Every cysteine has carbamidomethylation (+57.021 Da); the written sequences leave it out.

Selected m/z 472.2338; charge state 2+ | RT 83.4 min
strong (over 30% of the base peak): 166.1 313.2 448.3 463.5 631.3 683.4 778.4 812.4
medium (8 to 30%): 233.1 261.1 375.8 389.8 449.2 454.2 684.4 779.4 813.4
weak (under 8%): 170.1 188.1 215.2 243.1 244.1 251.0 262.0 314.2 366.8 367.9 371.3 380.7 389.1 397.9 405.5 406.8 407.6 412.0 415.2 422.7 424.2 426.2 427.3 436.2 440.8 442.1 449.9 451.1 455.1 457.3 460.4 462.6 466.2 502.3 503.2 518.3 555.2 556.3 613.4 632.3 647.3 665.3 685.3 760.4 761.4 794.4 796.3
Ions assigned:
ion	m/z
b6	778.4
y5	683.4
y6	812.4
precursor-H2O++	463.5
b5	631.3
y2	313.2
y1	166.1
b2	261.1
b6 isotope	779.4
b6++	389.8
y6 isotope	813.4
y5 isotope	684.4
a2	233.1
b5 isotope	632.3
b4	502.3
y6-H2O	794.4
b3	389.1
y6++	406.8
y4	555.2
y3	442.1
y3-H2O	424.2
b5-H2O	613.4
y5-H2O	665.3
b6-H2O	760.4
b4 isotope	503.2
y4 isotope	556.3
Sequences that fit: {"MEKLEFF": "99%"}
Modified residues: none
Formula: C45H66N8O12S
Calculated mass: 942.4521 Da
Precursor mass error: +1.0 ppm
Matched intensity: 78%
Bonds covered: 6 of 6
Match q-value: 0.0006
From protein: Plasma protease C1 inhibitor (SERPING1, P05155)
Position in protein: 413-419
Species: Homo sapiens
Measured neutral mass: 942.453 Da
Cleavage: one end was not made by the enzyme
Order not fixed by the main ion series: none

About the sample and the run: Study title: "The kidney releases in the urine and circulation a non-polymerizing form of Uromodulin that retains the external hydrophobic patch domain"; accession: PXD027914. The sample was obtained from Homo sapiens. The sample: method: Orbitrap Fusion Lumos, chymotrypsin digest, CID. Cleavage enzyme: chymotrypsin. Fragmentation = CID. Low-resolution MS/MS; allow 0.5 m/z on fragment masses.